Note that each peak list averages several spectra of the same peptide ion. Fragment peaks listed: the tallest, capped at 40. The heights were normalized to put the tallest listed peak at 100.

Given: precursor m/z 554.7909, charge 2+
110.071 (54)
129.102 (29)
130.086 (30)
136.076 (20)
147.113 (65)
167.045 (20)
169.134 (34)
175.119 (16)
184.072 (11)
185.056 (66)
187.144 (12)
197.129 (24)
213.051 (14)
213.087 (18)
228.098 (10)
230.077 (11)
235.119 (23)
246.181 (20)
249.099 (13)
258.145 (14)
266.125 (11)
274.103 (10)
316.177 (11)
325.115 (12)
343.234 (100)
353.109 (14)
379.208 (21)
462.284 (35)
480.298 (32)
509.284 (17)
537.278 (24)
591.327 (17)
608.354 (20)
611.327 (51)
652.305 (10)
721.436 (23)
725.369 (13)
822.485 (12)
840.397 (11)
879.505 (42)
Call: NN(deam)GTLQHPVK [90%]; or N(deam)NGTLQHPVK [10%]
The doubt is over which residue is modified.
PTMs: deamidation on N2 | Formula: C47H77N15O16 | Bond coverage: 8 of 9 | Protein match: Small ribosomal subunit protein uS5 (rpsE, P0A7W1) | Location: 77-86
Fragment ions (first sequence):
| m/z | ion |
|---|---|
| 110.071 | Imm-H |
| 129.102 | y1-H2O |
| 130.086 | y1-NH3 |
| 147.113 | y1 |
| 169.134 | internal PV-CO |
| 197.129 | internal PV |
| 213.051 | b2-NH3 |
| 230.077 | b2 |
| 235.119 | internal HP |
| 246.181 | y2 |
| 266.125 | internal QH |
| 274.103 | internal N(deam)GT |
| 343.234 | y3 |
| 379.208 | internal LQH |
| 462.284 | y4-H2O |
| 480.298 | y4 |
| 591.327 | y5-NH3 |
| 608.354 | y5 |
| 721.436 | y6 |
| 822.485 | y7 |
| 879.505 | y8 |

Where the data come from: Sample source (organism): Escherichia coli. Fragmentation type: HCD.